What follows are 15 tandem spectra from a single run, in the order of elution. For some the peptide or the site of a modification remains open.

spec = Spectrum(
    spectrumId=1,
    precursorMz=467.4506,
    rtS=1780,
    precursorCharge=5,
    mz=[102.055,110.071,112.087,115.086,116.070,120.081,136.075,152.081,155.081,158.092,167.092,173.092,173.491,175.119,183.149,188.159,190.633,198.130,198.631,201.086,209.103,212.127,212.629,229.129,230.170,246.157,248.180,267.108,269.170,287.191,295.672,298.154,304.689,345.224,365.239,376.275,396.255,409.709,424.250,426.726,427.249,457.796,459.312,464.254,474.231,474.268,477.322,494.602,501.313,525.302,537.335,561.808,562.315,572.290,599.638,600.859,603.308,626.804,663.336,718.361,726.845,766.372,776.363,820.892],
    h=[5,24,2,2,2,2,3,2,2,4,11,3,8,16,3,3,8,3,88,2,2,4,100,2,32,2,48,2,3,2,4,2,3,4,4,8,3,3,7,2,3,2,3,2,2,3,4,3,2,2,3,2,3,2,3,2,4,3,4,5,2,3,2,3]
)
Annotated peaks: [(102.055, "immonium E"), (110.071, "immonium H"), (112.087, "immonium R-NH3"), (136.075, "immonium Y"), (158.092, "y1-NH3"), (173.092, "internal AE-CO"), (175.119, "y1"), (201.086, "internal AE"), (212.629, "b1++"), (229.129, "y2-NH3"), (230.170, "intact tag"), (246.157, "y2"), (269.170, "b2++"), (304.689, "b3++"), (345.224, "y3"), (396.255, "a1"), (424.250, "b1"), (426.726, "b5++"), (427.249, "y8+++"), (474.268, "y4"), (494.602, "y10+++"), (537.335, "b2"), (562.315, "y7++"), (599.638, "y13+++"), (603.308, "y5"), (766.372, "y6")]
Peptide: [+229.1629]-H[+57.0215]IAEDSDRK[+229.1629]YEEVAR
Probability correct: 90%

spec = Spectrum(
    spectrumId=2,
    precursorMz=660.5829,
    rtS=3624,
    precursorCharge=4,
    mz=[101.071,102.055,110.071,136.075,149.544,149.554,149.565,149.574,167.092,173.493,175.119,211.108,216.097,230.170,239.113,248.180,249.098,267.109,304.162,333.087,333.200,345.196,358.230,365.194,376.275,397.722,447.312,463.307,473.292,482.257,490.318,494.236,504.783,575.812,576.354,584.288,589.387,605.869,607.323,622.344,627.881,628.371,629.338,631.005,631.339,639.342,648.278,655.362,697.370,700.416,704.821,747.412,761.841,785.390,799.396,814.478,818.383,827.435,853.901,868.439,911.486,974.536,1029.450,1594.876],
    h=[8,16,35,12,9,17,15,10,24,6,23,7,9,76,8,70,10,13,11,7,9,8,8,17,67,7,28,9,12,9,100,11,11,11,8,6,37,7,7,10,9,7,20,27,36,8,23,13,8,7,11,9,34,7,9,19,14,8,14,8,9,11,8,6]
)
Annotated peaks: [(101.071, "immonium Q"), (102.055, "immonium E"), (110.071, "immonium H"), (211.108, "b2-NH3"), (230.170, "intact tag"), (304.162, "b5++"), (365.194, "b3"), (376.275, "y1"), (473.292, "y2-NH3"), (490.318, "y2"), (494.236, "b4"), (589.387, "y3"), (607.323, "b5"), (700.416, "y4-NH3"), (761.841, "b13++"), (818.383, "b14++"), (853.901, "b15++")]
Peptide: VQHELDEAEERADIAESQVNK[+229.1629]
Probability correct: 90%

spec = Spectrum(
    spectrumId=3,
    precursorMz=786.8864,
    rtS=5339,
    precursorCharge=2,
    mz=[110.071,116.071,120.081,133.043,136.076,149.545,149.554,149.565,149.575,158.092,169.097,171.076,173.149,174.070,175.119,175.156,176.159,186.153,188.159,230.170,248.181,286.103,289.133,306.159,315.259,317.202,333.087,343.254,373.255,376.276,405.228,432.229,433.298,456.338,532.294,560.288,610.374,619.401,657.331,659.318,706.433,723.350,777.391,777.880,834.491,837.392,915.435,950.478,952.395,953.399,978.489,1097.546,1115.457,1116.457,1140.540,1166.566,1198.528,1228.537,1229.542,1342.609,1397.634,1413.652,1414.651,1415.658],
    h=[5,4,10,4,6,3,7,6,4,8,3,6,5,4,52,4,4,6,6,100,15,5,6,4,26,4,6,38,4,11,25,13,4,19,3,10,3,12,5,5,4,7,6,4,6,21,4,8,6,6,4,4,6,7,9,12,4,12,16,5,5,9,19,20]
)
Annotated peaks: [(120.081, "immonium F"), (136.076, "immonium Y"), (158.092, "y1-NH3"), (175.119, "y1"), (230.170, "intact tag"), (317.202, "b1"), (432.229, "b2"), (532.294, "a4"), (560.288, "b4"), (723.350, "b5"), (837.392, "b6"), (950.478, "b7"), (1097.546, "b8"), (1140.540, "y10")]
Peptide: [+229.1629]-SDGAYNIFANDR selected as M+1
Probability correct: 99%

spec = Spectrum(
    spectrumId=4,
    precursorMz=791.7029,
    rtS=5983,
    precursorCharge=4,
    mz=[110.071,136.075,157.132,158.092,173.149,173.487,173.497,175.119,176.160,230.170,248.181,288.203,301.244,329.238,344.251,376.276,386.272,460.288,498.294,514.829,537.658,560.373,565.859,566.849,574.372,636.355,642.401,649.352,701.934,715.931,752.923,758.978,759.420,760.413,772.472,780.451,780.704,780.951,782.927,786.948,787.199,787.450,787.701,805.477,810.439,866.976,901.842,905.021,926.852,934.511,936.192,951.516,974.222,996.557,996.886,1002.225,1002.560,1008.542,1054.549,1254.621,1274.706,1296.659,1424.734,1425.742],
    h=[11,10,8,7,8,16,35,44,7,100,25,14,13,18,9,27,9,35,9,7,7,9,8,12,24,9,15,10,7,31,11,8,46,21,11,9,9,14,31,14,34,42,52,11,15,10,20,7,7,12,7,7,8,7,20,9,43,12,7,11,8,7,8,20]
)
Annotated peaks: [(136.075, "immonium Y"), (158.092, "y1-NH3"), (175.119, "y1"), (230.170, "intact tag"), (386.272, "b1"), (460.288, "y4"), (565.859, "b6-NH3++"), (566.849, "y8++"), (574.372, "b6++"), (642.401, "b8-H2O++"), (715.931, "b9++"), (772.472, "b10++"), (786.948, "precursor-H2O++++"), (787.199, "precursor-NH3++++"), (787.450, "precursor-NH3++++ isotope"), (787.701, "precursor-NH3++++ 2nd isotope"), (810.439, "y12++"), (866.976, "y13++"), (901.842, "b18+++"), (1008.542, "y16++")]
Peptide: [+229.1629]-RYAGLK[+229.1629]PGELPTC[+57.0215]ESLK[+229.1629]DTIAR selected as M+1
Probability correct: 90%

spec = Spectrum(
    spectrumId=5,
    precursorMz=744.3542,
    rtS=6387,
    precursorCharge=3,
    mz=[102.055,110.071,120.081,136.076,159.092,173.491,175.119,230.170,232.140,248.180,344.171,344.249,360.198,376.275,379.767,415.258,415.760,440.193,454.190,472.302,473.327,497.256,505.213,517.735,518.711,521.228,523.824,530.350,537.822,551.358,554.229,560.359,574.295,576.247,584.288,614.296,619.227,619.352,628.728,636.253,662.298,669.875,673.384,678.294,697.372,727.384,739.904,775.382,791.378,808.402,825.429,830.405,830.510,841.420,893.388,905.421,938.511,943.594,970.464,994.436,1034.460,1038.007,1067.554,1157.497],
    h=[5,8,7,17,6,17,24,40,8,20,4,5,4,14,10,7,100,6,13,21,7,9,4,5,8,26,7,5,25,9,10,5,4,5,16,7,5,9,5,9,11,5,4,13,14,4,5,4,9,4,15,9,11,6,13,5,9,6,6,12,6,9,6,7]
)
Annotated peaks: [(102.055, "immonium E"), (120.081, "immonium F"), (136.076, "immonium Y"), (175.119, "y1"), (230.170, "intact tag"), (232.140, "y2"), (574.295, "y5"), (697.372, "b4-H2O"), (830.405, "b5")]
Peptide: [+229.1629]-LQDEDEGTYTFQVQDGR selected as M+1
Probability correct: 50%

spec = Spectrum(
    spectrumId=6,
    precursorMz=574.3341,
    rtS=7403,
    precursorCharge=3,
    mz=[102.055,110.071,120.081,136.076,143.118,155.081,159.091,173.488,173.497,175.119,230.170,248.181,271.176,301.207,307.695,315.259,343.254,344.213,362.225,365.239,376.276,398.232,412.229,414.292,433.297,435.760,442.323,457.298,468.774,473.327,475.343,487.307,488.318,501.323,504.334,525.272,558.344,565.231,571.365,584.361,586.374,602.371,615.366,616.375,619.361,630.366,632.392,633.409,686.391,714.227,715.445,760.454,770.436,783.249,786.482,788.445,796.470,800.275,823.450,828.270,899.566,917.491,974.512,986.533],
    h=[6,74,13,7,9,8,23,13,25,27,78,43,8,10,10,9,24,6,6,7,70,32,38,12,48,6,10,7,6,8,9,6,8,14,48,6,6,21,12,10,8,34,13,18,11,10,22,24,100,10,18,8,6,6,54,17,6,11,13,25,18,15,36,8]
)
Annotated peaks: [(102.055, "immonium E"), (159.091, "immonium W"), (230.170, "intact tag"), (315.259, "a1"), (343.254, "b1"), (376.276, "y1"), (414.292, "b2"), (433.297, "y2"), (473.327, "a3"), (487.307, "y3-NH3"), (501.323, "b3"), (504.334, "y3"), (584.361, "b4-H2O"), (602.371, "b4"), (615.366, "y4-NH3"), (616.375, "y4-NH3 isotope"), (632.392, "y4"), (760.454, "a5"), (770.436, "b5-H2O"), (788.445, "b5"), (917.491, "b6"), (974.512, "b7")]
Peptide: [+229.1629]-LASTWEGIQAGK[+229.1629] selected as M+2
Probability correct: 99%

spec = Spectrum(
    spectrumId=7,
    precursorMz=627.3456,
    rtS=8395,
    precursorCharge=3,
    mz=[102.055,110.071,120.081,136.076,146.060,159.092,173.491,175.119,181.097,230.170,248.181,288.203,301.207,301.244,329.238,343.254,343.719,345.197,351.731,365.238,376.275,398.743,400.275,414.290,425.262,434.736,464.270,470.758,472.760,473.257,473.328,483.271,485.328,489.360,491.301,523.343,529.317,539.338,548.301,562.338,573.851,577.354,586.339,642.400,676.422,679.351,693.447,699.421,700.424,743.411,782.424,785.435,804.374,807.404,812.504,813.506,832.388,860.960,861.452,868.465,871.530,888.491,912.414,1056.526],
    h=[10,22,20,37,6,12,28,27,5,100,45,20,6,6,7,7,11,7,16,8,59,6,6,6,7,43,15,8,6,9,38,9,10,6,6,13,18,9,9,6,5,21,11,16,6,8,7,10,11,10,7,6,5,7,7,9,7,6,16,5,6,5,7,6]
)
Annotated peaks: [(102.055, "immonium E"), (136.076, "immonium Y"), (175.119, "y1"), (230.170, "intact tag"), (288.203, "y2"), (301.244, "a1"), (329.238, "b1"), (343.719, "y5++"), (400.275, "b2"), (472.760, "y7++"), (529.317, "b3"), (642.400, "b4"), (1056.526, "y8-NH3")]
Peptide: [+229.1629]-VAEIYEEELRELR selected as M+2
Probability correct: 99%

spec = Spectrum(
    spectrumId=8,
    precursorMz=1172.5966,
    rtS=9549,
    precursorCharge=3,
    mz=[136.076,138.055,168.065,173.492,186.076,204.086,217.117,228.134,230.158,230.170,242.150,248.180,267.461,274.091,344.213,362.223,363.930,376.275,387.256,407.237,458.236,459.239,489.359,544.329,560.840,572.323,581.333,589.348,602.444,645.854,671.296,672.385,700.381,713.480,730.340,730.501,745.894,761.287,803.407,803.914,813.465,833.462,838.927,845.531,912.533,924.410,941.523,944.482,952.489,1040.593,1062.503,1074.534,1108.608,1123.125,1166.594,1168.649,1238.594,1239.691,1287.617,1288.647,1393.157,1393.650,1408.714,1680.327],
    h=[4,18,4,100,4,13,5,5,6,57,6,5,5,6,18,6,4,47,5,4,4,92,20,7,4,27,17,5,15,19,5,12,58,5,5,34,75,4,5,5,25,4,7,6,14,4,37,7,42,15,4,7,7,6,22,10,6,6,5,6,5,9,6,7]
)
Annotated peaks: [(228.134, "internal QV"), (230.170, "intact tag"), (242.150, "internal LQ"), (344.213, "b1"), (376.275, "y1"), (459.239, "b2"), (489.359, "y2"), (544.329, "a3"), (572.323, "b3"), (581.333, "y7++"), (602.444, "y3"), (645.854, "y8++"), (672.385, "a4"), (700.381, "b4"), (713.480, "y4-NH3"), (730.501, "y4"), (745.894, "y10++"), (803.407, "y11++"), (803.914, "y11++ isotope"), (813.465, "b5"), (838.927, "y12++"), (845.531, "y5"), (941.523, "b6"), (952.489, "y14++"), (1040.593, "b7"), (1166.594, "precursor-NH3+++"), (1168.649, "b8"), (1239.691, "b9"), (1393.157, "b22++"), (1393.650, "b22++ isotope")]
Peptide: [+229.1629]-NDLQLQVQAEQDNLADAEERC[+57.0215]DQLIK[+229.1629] selected as M+1
Probability correct: 40%
Next best: [+229.1629]-NDLQLQVQAEQ[+0.9840]DNLADAEERC[+57.0215]DQLIK[+229.1629] 25%; [+229.1629]-NDLQLQVQAEQDN[+0.9840]LADAEERC[+57.0215]DQLIK[+229.1629] 20%

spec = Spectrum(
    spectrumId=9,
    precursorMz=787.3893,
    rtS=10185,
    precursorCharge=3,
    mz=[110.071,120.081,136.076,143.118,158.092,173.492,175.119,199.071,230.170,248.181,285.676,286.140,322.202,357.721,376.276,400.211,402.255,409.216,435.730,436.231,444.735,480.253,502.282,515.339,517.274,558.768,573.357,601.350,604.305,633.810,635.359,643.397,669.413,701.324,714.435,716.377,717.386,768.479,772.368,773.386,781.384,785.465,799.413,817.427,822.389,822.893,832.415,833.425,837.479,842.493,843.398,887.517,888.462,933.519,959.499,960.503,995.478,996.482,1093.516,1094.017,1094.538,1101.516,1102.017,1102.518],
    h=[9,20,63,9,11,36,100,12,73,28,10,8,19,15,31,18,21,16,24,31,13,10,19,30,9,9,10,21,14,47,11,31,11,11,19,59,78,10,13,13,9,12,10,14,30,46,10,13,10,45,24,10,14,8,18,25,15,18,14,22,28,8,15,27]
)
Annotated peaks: [(136.076, "immonium Y"), (158.092, "y1-NH3"), (175.119, "y1"), (230.170, "intact tag"), (502.282, "b4"), (517.274, "y4"), (573.357, "a5"), (601.350, "b5"), (604.305, "y5"), (716.377, "b6"), (717.386, "y6"), (772.368, "y14++"), (781.384, "precursor-H2O+++"), (799.413, "b7-H2O"), (817.427, "b7"), (822.893, "y15++"), (832.415, "y7"), (888.462, "b8"), (959.499, "b9"), (995.478, "y8"), (996.482, "y8 isotope"), (1094.538, "y9")]
Peptide: [+229.1629]-GTGGVDTAAVADVYDISNIDR and a sodium ion in place of a proton (+21.982 Da), position not fixed by the fragments
Probability correct: 90%

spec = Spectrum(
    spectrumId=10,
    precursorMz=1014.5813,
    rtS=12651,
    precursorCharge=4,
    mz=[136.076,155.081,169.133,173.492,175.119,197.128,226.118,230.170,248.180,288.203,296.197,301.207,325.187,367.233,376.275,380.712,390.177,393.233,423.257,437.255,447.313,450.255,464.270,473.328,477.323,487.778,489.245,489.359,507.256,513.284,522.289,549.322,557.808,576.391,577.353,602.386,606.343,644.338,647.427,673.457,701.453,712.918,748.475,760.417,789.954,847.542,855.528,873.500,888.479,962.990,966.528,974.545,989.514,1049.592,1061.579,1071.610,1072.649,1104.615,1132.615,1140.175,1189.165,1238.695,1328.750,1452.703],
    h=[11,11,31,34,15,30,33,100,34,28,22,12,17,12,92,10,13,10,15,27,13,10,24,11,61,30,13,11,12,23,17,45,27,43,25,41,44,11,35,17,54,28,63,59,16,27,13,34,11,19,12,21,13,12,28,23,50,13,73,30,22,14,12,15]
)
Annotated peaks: [(136.076, "immonium Y"), (155.081, "internal GP"), (169.133, "internal PV-CO"), (197.128, "internal PV"), (226.118, "internal PQ"), (230.170, "intact tag"), (296.197, "internal PVV"), (325.187, "internal PQV"), (367.233, "internal APVV"), (376.275, "y1"), (393.233, "b1"), (450.255, "b2"), (477.323, "y2"), (507.256, "internal PGPPGT"), (549.322, "b3"), (576.391, "y3"), (602.386, "internal PFK[+229.1629]"), (606.343, "b4"), (644.338, "internal PVVANY"), (647.427, "y4"), (701.453, "internal PFK[+229.1629]V"), (712.918, "y12++"), (748.475, "y5"), (760.417, "b6"), (789.954, "y14++"), (847.542, "y6"), (855.528, "internal PFK[+229.1629]VPG"), (873.500, "b7"), (974.545, "b8"), (1061.579, "b9"), (1072.649, "y8"), (1104.615, "a10"), (1132.615, "b10"), (1140.175, "y18++"), (1189.165, "b19++"), (1238.695, "b20++")]
Peptide: [+229.1629]-YGVGPGITSAPVVANYPFK[+229.1629]VPGPPGTPQVTAVTK[+229.1629] selected as M+1
Probability correct: 99%

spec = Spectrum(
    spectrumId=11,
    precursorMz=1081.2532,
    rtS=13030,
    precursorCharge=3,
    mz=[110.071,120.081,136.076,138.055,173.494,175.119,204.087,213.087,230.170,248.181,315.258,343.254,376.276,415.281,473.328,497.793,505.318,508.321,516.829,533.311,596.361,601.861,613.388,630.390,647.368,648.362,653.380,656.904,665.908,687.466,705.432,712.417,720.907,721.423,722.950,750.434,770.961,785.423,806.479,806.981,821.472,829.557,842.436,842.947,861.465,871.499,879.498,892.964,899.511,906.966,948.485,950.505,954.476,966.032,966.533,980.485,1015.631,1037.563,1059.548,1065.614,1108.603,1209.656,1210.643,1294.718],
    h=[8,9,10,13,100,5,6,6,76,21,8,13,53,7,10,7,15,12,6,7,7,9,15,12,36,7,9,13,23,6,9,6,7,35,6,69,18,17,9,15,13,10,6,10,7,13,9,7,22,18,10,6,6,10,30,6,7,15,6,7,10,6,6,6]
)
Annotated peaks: [(136.076, "immonium Y"), (230.170, "intact tag"), (376.276, "y1"), (415.281, "b3++"), (508.321, "b4++"), (596.361, "y3"), (613.388, "b6++"), (653.380, "y4"), (656.904, "b7++"), (712.417, "b8-H2O++"), (721.423, "b8++"), (750.434, "y5"), (770.961, "b9++"), (806.479, "b10++"), (806.981, "b10++ isotope"), (821.472, "y6"), (829.557, "b3"), (899.511, "b12++"), (950.505, "y7"), (1015.631, "b4")]
Peptide: [+229.1629]-K[+229.1629]LEWPLSEVAEGVYETEAPGGYK[+229.1629] selected as M+2
Probability correct: 98%

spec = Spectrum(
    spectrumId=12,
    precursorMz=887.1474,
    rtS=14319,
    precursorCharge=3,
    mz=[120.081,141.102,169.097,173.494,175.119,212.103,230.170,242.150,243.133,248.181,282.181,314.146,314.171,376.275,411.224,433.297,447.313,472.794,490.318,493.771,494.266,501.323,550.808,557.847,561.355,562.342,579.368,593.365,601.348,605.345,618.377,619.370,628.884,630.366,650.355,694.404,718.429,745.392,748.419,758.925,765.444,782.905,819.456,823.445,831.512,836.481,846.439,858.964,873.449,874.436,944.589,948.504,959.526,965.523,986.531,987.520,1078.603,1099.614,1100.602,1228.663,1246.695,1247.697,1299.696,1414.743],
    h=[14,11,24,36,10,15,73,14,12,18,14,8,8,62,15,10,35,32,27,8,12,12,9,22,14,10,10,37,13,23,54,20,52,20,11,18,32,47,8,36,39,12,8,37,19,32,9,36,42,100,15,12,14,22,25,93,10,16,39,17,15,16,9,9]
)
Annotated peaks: [(120.081, "immonium F"), (141.102, "internal PA-CO"), (169.097, "internal PA"), (212.103, "internal NP"), (230.170, "intact tag"), (242.150, "internal IQ"), (243.133, "internal LE"), (282.181, "internal PAL"), (314.146, "internal QAN"), (314.171, "internal ALE"), (376.275, "y1"), (411.224, "internal PALE"), (447.313, "y2"), (501.323, "b3"), (561.355, "y3"), (601.348, "y4-NH3"), (618.377, "y4"), (630.366, "b4"), (745.392, "b5"), (748.419, "y5-NH3"), (765.444, "y5"), (819.456, "y6-NH3"), (836.481, "y6"), (846.439, "a6"), (874.436, "b6"), (948.504, "y7-NH3"), (959.526, "a7"), (965.523, "y7"), (987.520, "b7"), (1078.603, "y8"), (1100.602, "b8"), (1228.663, "b9"), (1246.695, "y10"), (1247.697, "y10 isotope"), (1299.696, "b10"), (1414.743, "y12-NH3")]
Peptide: [+229.1629]-GTLEDQ[+0.9840]IIQANPALEAFGNAK[+229.1629]
Probability correct: 95%

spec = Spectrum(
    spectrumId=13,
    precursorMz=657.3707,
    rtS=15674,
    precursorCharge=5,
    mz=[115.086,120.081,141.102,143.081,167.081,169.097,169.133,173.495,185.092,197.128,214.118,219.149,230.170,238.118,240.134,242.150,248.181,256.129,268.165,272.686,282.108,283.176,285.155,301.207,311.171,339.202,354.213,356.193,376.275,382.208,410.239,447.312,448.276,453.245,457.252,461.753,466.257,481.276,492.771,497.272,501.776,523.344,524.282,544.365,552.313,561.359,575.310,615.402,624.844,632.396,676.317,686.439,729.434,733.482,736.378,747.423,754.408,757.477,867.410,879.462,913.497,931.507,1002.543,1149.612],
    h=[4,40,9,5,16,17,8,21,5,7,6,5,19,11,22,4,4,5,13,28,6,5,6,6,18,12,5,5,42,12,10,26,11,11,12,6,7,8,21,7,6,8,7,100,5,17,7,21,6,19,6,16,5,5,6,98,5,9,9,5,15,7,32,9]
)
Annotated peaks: [(115.086, "internal AA-CO"), (120.081, "immonium F"), (141.102, "internal AP-CO"), (143.081, "internal AA"), (167.081, "internal PS-H2O"), (169.097, "internal AP"), (169.133, "internal PV-CO"), (185.092, "internal PS"), (197.128, "internal PV"), (214.118, "internal AAA"), (230.170, "intact tag"), (238.118, "internal PSA-H2O"), (240.134, "internal AAP"), (242.150, "internal VAA"), (256.129, "internal PSA"), (268.165, "internal APV"), (272.686, "y3++"), (285.155, "internal AAAA"), (301.207, "b1"), (311.171, "internal AAAP"), (339.202, "internal AAPV"), (376.275, "y1"), (382.208, "internal PAAAA"), (410.239, "internal PVAAA"), (447.312, "y2"), (448.276, "b2"), (453.245, "internal PAAAAA"), (544.365, "y3"), (561.359, "b3"), (615.402, "y4"), (632.396, "b4"), (686.439, "y5"), (747.423, "b5"), (757.477, "y6"), (913.497, "b7-H2O"), (931.507, "b7"), (1002.543, "b8"), (1149.612, "b9")]
Peptide: [+229.1629]-AFLADPSAFVAAAPVAAATTAAPAAAAAAPAK[+229.1629] selected as M+1
Probability correct: 90%
Protein: Large ribosomal subunit protein uL10 (RPLP0, Q29214) | Protein's organism: Sus scrofa

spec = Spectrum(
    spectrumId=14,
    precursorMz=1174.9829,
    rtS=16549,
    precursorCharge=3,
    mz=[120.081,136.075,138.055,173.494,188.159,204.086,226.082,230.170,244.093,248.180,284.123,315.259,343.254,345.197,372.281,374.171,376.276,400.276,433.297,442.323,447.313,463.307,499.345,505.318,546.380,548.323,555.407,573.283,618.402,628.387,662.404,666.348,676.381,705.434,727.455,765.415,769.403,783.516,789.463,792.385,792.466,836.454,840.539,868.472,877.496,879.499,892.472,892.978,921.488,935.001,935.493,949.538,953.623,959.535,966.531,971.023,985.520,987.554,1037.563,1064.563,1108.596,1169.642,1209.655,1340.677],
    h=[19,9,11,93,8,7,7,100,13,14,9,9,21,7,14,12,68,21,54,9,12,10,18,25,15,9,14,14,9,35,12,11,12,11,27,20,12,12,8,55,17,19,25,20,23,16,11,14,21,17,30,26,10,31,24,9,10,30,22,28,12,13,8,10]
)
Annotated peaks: [(136.075, "immonium Y"), (230.170, "intact tag"), (372.281, "a2"), (376.276, "y1"), (400.276, "b2"), (433.297, "y2"), (499.345, "b3"), (548.323, "y3"), (628.387, "b4"), (676.381, "y4"), (727.455, "b5"), (789.463, "y5"), (840.539, "b6"), (877.496, "y12++"), (935.001, "y13++"), (953.623, "b7")]
Peptide: [+229.1629]-GLVEVIIQNLTEDDK[+229.1629]GSYTAQLQDGK[+229.1629] selected as M+1
Probability correct: 98%
Protein: Myomesin-3 (MYOM3, A0A4X1VZ22) | Protein's organism: Sus scrofa

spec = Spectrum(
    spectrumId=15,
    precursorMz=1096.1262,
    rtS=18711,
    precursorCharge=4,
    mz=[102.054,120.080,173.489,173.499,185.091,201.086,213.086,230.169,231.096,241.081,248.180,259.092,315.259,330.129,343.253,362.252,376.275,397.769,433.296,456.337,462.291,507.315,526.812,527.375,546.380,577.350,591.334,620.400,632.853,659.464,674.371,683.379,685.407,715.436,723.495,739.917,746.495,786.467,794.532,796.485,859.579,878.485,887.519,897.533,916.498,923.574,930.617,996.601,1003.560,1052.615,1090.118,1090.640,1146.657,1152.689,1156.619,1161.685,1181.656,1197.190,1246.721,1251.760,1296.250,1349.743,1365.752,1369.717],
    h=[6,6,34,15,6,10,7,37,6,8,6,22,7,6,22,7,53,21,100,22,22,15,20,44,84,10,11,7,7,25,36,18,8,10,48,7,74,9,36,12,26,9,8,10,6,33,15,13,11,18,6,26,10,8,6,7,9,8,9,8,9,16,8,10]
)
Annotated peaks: [(102.054, "immonium E"), (201.086, "internal AE"), (213.086, "internal ET-H2O"), (230.169, "intact tag"), (231.096, "internal ET"), (241.081, "internal EE-H2O"), (259.092, "internal EE"), (315.259, "a1"), (330.129, "internal AEE"), (343.253, "b1"), (376.275, "y1"), (433.296, "y2"), (456.337, "b2"), (527.375, "b3"), (546.380, "y3"), (659.464, "y4"), (723.495, "b5"), (746.495, "y5"), (794.532, "b6"), (796.485, "internal PNNK[+229.1629]I"), (859.579, "y6"), (897.533, "internal PNNK[+229.1629]IT"), (923.574, "b7"), (930.617, "y7"), (1052.615, "b8"), (1090.118, "b16++"), (1090.640, "y8"), (1146.657, "b17++"), (1161.685, "y9"), (1181.656, "b9"), (1197.190, "b18++"), (1246.721, "b19++"), (1296.250, "b20++"), (1349.743, "y11"), (1365.752, "b11-H2O")]
Peptide: [+229.1629]-LIAPVAEEETTIPNNK[+229.1629]ITVVGVGQVGMAC[+57.0215]AISILGK[+229.1629] selected as M+1
Probability correct: 98%

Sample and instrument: The sample under study is from Sus scrofa domesticus. Conditions of this sample: strain: Large White; material: myocardial tissue. Cleavage enzyme: trypsin. Fragment spectra were generated by HCD and measured on Orbitrap Fusion.